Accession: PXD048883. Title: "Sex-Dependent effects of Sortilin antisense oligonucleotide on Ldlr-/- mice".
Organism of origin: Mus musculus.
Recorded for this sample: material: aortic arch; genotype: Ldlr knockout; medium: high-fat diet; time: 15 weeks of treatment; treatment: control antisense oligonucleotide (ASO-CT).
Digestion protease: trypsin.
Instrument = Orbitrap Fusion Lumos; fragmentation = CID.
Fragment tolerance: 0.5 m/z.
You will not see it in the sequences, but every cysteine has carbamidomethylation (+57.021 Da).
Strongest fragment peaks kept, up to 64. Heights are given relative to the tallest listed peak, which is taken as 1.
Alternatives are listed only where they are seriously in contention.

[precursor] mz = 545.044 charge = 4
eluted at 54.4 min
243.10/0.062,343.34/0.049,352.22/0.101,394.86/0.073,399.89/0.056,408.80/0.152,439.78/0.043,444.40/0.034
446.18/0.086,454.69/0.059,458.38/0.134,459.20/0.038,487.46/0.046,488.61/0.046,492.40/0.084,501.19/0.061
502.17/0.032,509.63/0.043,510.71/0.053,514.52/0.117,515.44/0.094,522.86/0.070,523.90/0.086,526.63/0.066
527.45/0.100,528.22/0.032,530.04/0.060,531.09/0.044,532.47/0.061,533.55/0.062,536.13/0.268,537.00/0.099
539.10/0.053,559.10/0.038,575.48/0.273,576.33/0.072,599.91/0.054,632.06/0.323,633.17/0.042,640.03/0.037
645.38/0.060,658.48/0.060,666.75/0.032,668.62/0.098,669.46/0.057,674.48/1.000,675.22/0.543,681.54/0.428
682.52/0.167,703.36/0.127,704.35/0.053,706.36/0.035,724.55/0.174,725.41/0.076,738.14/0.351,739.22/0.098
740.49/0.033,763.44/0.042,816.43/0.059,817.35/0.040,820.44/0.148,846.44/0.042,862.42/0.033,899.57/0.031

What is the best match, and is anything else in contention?
GVSHPPQIVLPIHNWEPEK
Reliability: 0.99

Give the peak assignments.
b7++ at 352.22; b8++ at 408.80; b9++ at 458.38; y12+++ at 492.40; y9++ or b6+ at 575.48; y10++ at 632.06; y17+++ at 674.48; y11++ at 681.54; b7+ at 703.36; b7+ 13C at 704.35; y12++ at 738.14; b8+ at 816.43; b8+ 13C at 817.35